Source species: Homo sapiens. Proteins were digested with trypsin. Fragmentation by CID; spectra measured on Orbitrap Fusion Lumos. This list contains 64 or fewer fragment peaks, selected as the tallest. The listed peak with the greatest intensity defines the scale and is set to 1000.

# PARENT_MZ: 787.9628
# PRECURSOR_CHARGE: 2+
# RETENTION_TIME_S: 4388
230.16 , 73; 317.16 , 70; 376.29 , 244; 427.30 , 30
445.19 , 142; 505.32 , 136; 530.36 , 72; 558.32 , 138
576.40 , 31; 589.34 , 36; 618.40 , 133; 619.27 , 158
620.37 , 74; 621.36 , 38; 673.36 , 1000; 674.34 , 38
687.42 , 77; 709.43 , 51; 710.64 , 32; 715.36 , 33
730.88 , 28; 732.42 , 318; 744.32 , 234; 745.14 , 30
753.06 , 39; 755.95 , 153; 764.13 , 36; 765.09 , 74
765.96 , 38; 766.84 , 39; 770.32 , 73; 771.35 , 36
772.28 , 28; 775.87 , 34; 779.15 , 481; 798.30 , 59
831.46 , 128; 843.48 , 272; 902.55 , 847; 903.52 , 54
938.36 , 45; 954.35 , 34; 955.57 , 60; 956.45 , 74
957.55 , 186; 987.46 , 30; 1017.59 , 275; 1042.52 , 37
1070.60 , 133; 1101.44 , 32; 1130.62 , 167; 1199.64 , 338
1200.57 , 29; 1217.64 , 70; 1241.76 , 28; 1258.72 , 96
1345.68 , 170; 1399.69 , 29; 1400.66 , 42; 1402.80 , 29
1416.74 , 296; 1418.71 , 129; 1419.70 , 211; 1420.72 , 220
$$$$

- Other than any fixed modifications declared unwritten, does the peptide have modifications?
  Yes, namely a TMT 6/10/11-plex tag on the N-terminus and a TMT 6/10/11-plex tag on K10.

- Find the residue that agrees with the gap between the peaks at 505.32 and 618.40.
  The two peaks differ by 113.08; this matches leucine or isoleucine (L/I), residue mass 113.08.

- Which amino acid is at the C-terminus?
  Lysine, K.

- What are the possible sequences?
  {"[+229.1629]-SQLDAVNLEK[+229.1629]": 0.99}

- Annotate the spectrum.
  673.36 is b4, 902.55 is y6, 1199.64 is b9, 1017.59 is y7, 843.48 is b6, 505.32 is y2, 1070.60 is b8, 618.40 is y3, 1258.72 is y9, 621.36 is y9-NH3++

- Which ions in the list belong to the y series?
  y2, y3, y6, y7 and y9.